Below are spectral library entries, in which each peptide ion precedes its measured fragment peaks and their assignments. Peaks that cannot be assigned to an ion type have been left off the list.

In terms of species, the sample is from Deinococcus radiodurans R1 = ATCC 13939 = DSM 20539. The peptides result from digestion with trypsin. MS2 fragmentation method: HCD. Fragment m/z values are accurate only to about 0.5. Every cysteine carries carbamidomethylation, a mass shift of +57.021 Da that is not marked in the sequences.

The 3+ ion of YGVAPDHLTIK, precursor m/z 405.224
129.17	36 y1-H2O
136.16	100 immonium Y
147.12	20 y1
193.16	7 a2
221.17	8 b2
361.28	5 y3
362.34	2 y3 13C
412.47	18 y7^2
474.41	5 y4
534.40	2 b10^2
611.50	6 y5
612.45	2 y5 13C
726.53	7 y6
727.56	2 y6 13C
823.58	15 y7
824.60	5 y7 13C
894.69	6 y8
Posterior probability: 99%

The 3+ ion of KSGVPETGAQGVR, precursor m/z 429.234
175.17	46 y1
199.17	14 b2-NH3
331.30	84 y3
372.30	66 b4
441.39	15 y4-H2O or a5
442.32	21 y4-NH3
459.32	100 y4
460.31	13 y4 13C
530.46	40 y5
587.48	60 y6
598.42	29 b6
688.50	47 y7
756.48	25 b8
Posterior probability: 99%